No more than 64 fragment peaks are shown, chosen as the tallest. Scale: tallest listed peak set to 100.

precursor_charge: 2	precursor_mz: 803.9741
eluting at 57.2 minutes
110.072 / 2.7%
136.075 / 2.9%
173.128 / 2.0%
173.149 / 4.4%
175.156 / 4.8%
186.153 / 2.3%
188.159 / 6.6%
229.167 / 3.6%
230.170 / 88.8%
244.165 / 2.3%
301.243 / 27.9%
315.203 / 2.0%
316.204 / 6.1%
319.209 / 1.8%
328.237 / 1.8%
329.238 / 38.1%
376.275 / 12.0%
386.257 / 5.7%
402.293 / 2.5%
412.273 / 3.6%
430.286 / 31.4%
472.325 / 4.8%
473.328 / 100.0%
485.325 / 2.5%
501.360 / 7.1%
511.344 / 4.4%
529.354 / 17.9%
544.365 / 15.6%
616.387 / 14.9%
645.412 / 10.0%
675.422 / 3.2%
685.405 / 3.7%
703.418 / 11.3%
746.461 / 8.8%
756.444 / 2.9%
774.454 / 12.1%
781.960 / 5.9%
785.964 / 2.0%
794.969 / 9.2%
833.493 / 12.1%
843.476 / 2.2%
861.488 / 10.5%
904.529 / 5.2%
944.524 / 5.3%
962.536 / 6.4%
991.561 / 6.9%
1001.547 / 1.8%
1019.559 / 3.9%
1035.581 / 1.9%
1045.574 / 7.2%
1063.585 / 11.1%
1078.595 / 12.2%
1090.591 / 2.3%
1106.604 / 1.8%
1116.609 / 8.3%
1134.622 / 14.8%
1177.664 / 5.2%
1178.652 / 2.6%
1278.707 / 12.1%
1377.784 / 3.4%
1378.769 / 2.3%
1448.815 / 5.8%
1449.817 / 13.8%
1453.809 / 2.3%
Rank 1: VTSSEK(tmt)SVSPK(tmt) (confidence 50%)
Observed mass: 1605.934 Da
Annotation: a_2 173.128 | cleaved tag 230.170 | y_1 376.275 | y_2 473.328 | internal K(tmt)SV 544.365 | y_5 746.461 | p-H2O++ 794.969 | a_6 833.493 | b_6-H2O 843.476 | b_6 861.488 | b_9-H2O 1116.609 | b_9 1134.622

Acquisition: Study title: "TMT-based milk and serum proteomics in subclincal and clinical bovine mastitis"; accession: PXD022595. The sample was obtained from Bos taurus. Proteins were cut into peptides with trypsin. Instrument of acquisition: Q Exactive.